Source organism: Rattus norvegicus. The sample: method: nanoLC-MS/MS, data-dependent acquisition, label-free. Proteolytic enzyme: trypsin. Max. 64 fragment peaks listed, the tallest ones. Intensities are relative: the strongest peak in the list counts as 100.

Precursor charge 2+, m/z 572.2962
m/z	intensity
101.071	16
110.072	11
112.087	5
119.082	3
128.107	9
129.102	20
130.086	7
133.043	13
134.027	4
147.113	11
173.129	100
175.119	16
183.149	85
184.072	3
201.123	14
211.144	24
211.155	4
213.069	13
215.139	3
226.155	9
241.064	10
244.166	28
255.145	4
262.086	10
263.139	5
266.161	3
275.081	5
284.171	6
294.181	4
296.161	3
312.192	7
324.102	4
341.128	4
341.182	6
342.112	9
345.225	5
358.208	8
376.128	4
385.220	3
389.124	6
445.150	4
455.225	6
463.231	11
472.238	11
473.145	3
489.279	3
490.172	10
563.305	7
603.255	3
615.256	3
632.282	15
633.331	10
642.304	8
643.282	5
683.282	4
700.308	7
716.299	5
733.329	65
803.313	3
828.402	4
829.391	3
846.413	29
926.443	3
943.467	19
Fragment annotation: 147.11 y1 | 244.17 y2 | 358.21 y3 | 632.28 y5 | 733.33 y6 | 846.41 y7 | 943.47 y8 | 472.24 y8++ | 201.12 b2 | 129.10 y1-H2O | 130.09 y1-NH3 | 226.16 y2-H2O | 341.18 y3-NH3 | 455.23 y4-NH3 | 615.26 y5-NH3 | 716.30 y6-NH3 | 828.40 y7-H2O | 829.39 y7-NH3 | 926.44 y8-NH3 | 463.23 y8-H2O++ | 173.13 a2 | 183.15 internal PL-CO | 211.14 internal PL | 215.14 internal LT | 262.09 internal TC(cam) | 275.08 internal C(cam)N | 294.18 internal PLT-H2O | 312.19 internal PLT | 376.13 internal TC(cam)N | 389.12 internal C(cam)NN | 490.17 internal TC(cam)NN | 700.31 internal PLTC(cam)NN | 133.04 C(cam) immonium
Potential peptides:
- TVPLTC(cam)NNPK: near certain
Mods: carbamidomethylation on C6; Chemical formula: C48H82N14O16S; Monoisotopic mass: 1142.5754 Da; Error: +2.1 ppm; Share of listed intensity explained: 74%; Backbone bonds with an ion: 7 of 9